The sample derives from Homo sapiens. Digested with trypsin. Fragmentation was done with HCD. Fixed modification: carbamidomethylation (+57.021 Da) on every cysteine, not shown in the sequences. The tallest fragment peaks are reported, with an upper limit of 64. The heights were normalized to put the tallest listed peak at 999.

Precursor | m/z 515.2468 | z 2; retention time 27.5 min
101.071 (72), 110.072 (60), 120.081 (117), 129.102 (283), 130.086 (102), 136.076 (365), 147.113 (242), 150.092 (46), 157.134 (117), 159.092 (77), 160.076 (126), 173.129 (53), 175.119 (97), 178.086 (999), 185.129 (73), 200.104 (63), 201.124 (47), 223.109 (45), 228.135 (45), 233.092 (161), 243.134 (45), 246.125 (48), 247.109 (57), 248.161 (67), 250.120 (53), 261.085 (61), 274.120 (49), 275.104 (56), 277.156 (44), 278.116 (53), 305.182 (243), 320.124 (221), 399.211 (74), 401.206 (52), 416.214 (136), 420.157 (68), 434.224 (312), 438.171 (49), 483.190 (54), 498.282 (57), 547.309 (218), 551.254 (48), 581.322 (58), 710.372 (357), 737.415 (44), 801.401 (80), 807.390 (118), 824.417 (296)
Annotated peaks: 147.113 -> y1+, 248.161 -> y2+, 305.182 -> y3+, 434.224 -> y4+, 547.309 -> y5+, 710.372 -> y6+, 824.417 -> y7+, 320.124 -> b2+, 483.190 -> b3+, 129.102 -> y1-H2O+, 130.086 -> y1-NH3+, 416.214 -> y4-H2O+, 807.390 -> y7-NH3+, 178.086 -> a1+, 243.134 -> internal-IE, 250.120 -> internal-NY-CO, 277.156 -> internal-YI, 278.116 -> internal-NY, 401.206 -> internal-IEGT, 136.076 -> imm Y
Ranking:
1. (ac)-YNYIEGTK: very high
Explained intensity: 69%
Bond coverage: 7 of 7
Organism: Homo sapiens
Precursor neutral mass: 1028.479 Da